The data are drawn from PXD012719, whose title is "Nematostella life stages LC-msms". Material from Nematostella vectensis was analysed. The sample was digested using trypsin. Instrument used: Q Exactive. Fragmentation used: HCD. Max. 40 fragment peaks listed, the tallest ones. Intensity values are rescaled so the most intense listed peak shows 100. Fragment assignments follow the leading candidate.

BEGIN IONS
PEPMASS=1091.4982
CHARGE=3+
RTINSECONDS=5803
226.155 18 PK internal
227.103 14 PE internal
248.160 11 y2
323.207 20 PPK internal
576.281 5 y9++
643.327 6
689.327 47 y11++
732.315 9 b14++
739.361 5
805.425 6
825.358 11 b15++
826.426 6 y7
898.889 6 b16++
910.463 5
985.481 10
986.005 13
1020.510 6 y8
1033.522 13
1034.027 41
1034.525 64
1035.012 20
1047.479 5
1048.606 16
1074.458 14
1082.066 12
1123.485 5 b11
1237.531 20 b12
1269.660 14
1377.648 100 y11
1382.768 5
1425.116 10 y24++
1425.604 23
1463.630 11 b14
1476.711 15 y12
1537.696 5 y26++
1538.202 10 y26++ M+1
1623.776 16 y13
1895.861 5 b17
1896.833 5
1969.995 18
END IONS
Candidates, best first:
#1 TPPKPEDDGGENPEWFVPEMH(+57.02)LSNYTTK 40%
Precursor neutral mass: 3271.473 Da